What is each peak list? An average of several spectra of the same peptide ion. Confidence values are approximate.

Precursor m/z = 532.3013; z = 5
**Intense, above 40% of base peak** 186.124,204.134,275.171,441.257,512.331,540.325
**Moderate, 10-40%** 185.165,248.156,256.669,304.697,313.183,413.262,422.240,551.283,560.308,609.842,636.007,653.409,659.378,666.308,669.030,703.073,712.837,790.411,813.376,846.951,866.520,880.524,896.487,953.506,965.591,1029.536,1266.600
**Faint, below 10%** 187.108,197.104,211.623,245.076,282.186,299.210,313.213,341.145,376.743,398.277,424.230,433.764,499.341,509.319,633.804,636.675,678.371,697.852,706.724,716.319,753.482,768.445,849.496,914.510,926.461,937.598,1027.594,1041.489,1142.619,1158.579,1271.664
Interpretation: GRLNVLVNVLGKKPQDLFDEFAGK [very high]
PTMs: none
Share of listed intensity explained: 78%
Bond coverage: 17 of 23
From protein: 2-oxoglutarate dehydrogenase E1 component (sucA, P0AFG3)
Location: 262-285
Protein's organism: Escherichia coli
Fragment annotation:
ion	m/z
y2	204.134
y3	275.171
y4	422.240
y4 2+	211.623
y5	551.283
y6	666.308
y7	813.376
y8	926.461
y9	1041.489
y11	1266.600
y11 2+	633.804
y12 2+	697.852
y14 2+	790.411
y15 2+	846.951
y16 2+	896.487
y17 2+	953.506
y17 3+	636.007
y18 3+	669.030
y19 3+	706.724
b4	441.257
b5	540.325
b6	653.409
b7 2+	376.743
b8	866.520
b8 2+	433.764
b9	965.591
b19 3+	703.073
y2-H2O	186.124
y2-NH3	187.108
b2-NH3	197.104
b4-NH3	424.230
b8-NH3	849.496
a4	413.262
a5	512.331
a9	937.598
int(DE)	245.076
int(LGK)	299.210
int(VNV)	313.183
int(PQD)	341.145
int(VLGK)	398.277
int(PQDLFD)	716.319

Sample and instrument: Species: Escherichia coli. The fragmentation method was HCD.